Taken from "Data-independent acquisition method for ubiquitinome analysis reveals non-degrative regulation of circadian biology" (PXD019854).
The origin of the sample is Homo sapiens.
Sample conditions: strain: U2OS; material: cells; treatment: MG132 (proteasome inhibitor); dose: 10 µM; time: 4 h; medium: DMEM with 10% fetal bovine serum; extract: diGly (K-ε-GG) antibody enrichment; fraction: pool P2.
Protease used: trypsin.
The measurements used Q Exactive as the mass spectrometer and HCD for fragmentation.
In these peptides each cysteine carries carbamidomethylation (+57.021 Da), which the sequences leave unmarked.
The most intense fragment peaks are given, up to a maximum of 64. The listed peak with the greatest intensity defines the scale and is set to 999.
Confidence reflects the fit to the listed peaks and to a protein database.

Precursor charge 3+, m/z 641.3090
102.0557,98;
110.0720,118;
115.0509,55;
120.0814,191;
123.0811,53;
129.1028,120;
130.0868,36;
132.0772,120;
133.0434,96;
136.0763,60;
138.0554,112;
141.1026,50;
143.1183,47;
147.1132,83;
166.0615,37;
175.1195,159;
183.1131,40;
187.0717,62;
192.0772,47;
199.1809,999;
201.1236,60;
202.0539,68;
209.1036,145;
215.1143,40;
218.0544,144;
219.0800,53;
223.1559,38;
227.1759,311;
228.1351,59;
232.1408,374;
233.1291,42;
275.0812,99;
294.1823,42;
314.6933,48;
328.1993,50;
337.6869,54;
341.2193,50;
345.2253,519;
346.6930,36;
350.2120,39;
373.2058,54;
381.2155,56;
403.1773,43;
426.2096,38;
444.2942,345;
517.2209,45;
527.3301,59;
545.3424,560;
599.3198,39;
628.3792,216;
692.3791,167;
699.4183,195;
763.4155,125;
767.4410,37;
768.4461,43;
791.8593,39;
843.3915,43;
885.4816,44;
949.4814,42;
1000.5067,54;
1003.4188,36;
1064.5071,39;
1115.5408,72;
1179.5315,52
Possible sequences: {"LLNCK(gg)DDGEAM(ox)TVLGR": "99%"}
Elemental formula: C77H132N24O29S2
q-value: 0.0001
From protein: TBC1 domain family member 9 (TBC1D9, Q6ZT07)
Protein's organism: Homo sapiens
Order not shown by the fragments: C4-K5, G8-E9
Peak assignments: 175.1195: y(1) +R, 232.1408: y(2) +G, 345.2253: y(3) +L, 444.2942: y(4) +V, 545.3424: y(5) +T, 692.3791: y(6) +M(ox), 346.6930: y(6)^2+, 763.4155: y(7) +A, 949.4814: y(9) +GE, 1064.5071: y(10) +D, 1179.5315: y(11) +D, 227.1759: b(2) +LL, 341.2193: b(3) +N, 215.1143: y(2)-NH3, 328.1993: y(3)-NH3, 527.3301: y(5)-H2O, 628.3792: y(6)-CH4SO, 314.6933: y(6)-CH4SO^2+, 337.6869: y(6)-H2O^2+, 699.4183: y(7)-CH4SO, 373.2058: y(7)-H2O^2+, 885.4816: y(9)-CH4SO, 1000.5067: y(10)-CH4SO, 1115.5408: y(11)-CH4SO, 199.1809: a(2), 183.1131: internal TV-H2O, 187.0717: internal GE, 201.1236: internal TV, 219.0800: internal AM(ox), 228.1351: internal LN, 275.0812: internal NC, 403.1773: internal CK(gg), 517.2209: internal NCK(gg), 102.0557: E immonium, 133.0434: C(cam) immonium